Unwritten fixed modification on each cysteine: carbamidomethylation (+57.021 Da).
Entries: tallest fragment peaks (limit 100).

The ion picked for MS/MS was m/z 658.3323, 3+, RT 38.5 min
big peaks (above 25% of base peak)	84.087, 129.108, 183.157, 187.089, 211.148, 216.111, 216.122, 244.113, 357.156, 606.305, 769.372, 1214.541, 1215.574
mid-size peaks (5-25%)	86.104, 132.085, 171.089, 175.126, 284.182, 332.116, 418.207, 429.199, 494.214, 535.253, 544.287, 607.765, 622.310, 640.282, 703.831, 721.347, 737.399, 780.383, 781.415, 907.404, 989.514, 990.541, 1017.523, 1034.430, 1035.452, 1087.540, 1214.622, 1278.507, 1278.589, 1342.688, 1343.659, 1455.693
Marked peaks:
y1+ 175.126
a2+ 216.111
b2+ 244.113
y6+ 606.305
y12++ 703.831
y7+ 769.372
y11+ 1278.589
y12-CH4SO+ 1342.688
Interpretation: GWIPIKPM[Oxidation]QHYSMGGVR 0.80 or GWIPIKPMQHYSM[Oxidation]GGVR 0.05
Localization is not certain.
From protein: Fumarate reductase flavoprotein subunit (frdA, O06913); Protein positions: 387-403; Species: Helicobacter pylori

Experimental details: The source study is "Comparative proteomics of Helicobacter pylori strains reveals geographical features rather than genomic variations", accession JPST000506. Sample details: organism: Helicobacter pylori. Enzyme used for proteolysis: trypsin.